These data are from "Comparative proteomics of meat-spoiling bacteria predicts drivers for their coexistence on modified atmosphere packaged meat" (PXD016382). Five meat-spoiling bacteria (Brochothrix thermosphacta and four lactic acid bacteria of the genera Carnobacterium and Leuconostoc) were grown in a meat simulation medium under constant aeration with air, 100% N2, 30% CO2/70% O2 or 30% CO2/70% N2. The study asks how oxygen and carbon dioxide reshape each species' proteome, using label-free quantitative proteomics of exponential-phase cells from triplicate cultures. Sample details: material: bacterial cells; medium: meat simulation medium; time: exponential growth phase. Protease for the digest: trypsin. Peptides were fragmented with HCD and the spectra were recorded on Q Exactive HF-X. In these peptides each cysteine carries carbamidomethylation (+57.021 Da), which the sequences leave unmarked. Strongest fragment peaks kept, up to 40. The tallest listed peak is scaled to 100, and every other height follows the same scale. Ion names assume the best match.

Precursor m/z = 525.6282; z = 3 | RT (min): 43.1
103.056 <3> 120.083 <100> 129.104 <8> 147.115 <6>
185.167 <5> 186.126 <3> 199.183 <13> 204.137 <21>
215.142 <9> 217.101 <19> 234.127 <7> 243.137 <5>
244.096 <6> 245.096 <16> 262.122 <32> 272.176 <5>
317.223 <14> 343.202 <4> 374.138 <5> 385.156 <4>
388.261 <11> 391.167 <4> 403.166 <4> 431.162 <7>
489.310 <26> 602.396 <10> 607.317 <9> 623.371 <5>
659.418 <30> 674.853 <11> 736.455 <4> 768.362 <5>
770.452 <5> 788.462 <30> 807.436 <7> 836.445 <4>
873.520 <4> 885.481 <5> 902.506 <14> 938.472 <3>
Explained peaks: a2 = 199.183 | y11++ = 674.853 | y2 = 272.176 | y5 = 623.371 | y7 = 873.520 | y6 = 736.455
Best hit: LIDMTQHLLTHPR (strong, 90%)
Modified residues: none
Elemental formula: C69H115N21O19S
Calculated mass: 1573.8399 Da
Matched intensity: 8%
Cleavages seen: 5 of 12
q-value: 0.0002
From protein: Pur operon repressor (purR, A0A1D2KF66)
Precursor neutral mass: 1573.863 Da
Stretches of unproven order: D3-Q6, L9-H11, P12-R13
Looks chimeric with: FNEGLTALGK (2+, m/z 525.29): y1 = 147.115 | y2 = 204.137 | b2 = 262.122 | y3 = 317.223 | y4 = 388.261 | b3 = 391.167 | y5 = 489.310 | y6 = 602.396 | y7 = 659.418 | y8 = 788.462 | y9 = 902.506